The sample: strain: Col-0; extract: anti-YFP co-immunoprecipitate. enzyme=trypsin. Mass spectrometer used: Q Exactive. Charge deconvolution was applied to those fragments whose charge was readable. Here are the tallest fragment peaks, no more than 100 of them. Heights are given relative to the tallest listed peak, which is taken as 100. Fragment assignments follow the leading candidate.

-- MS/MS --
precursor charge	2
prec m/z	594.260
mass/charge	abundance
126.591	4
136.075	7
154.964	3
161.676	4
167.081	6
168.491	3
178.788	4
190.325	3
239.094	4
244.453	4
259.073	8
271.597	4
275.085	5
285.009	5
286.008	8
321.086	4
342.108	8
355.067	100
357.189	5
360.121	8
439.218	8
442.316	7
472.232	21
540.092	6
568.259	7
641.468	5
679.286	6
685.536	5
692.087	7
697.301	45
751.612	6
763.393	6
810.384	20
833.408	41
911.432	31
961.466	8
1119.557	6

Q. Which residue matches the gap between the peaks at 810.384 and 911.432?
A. The observed gap, 101.048, agrees with the residue mass of threonine (T), 101.048.

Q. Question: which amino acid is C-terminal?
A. K (lysine).

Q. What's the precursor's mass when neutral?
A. Result 1186.505 Da; calc: (m/z − 1.00728) × 2.

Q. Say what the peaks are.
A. y3 = 439.22; y4 = 568.26; y5 = 697.30; y6 = 810.38; y7 = 911.43; y5-H2O = 679.29; b2-H2O = 259.07; b3-H2O = 360.12; immonium Y = 136.08

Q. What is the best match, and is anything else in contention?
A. EM[Oxidation]TLEEYEK
Est. probability: 99%
Competing matches: none

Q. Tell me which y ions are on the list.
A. y3, y4, y5, y6 and y7.

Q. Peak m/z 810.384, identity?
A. The peak at m/z 810.384 is assigned to y6, which represents the last 6 residues (LEEYEK), charge 1+.